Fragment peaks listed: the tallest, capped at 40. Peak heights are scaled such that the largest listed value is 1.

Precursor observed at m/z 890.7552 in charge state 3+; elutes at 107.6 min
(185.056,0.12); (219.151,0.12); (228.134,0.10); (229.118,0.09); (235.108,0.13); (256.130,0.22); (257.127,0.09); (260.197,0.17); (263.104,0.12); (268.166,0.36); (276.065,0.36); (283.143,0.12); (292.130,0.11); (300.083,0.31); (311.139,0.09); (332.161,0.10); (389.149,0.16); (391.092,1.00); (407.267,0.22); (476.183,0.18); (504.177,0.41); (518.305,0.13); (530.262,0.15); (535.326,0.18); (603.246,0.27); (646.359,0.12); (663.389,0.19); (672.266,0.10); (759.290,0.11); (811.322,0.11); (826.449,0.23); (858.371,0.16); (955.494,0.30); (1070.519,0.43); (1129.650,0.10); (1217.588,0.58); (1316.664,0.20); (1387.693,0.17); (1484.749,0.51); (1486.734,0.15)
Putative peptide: DC(cam)DLVSSVFYPAVFDEYQQFLK, probability 99%
PTMs: carbamidomethylation on C2; Molecular formula: C124H176N26O38S; Calculated monoisotopic mass: 2669.2360 Da; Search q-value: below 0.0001; Protein: pyruvate carboxylase (BN1205_032410, V4YQK1); Stretches of unproven order: D1-C2, S6-Y10, L21-K22
Explained peaks: b3 391.092 | y9 1217.588 | y12 1484.749 | y8 1070.519 | b4 504.177 | y4^2+ 268.166 | b2 276.065 | y7 955.494 | b5 603.246 | y6 826.449 | y3 407.267 | y10 1316.664 | y5 663.389 | a4 476.183 | y4 535.326 | y11 1387.693 | y2 260.197 | b8-H2O 858.371 | int. C(cam)DL 389.149 | int. PAVFD 530.262 | int. FD-CO 235.108 | y5-NH3 646.359 | int. FY-CO 283.143 | int. FD 263.104 | int. YQ 292.130 | int. YPA 332.161 | b6-H2O 672.266 | int. QQ 257.127 | int. FY 311.139 | int. DL 229.118

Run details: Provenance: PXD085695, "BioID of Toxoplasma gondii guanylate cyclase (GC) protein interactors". Sample organism: Toxoplasma gondii RH. The sample: strain: RH; material: tachyzoites (purified from human foreskin fibroblasts); treatment: biotin 160 µM; time: 18 h; medium: D10 medium on human foreskin fibroblasts; extract: streptavidin pull-down of biotinylated proteins, on-bead trypsin digest. The protease here was trypsin. Measured on Q Exactive.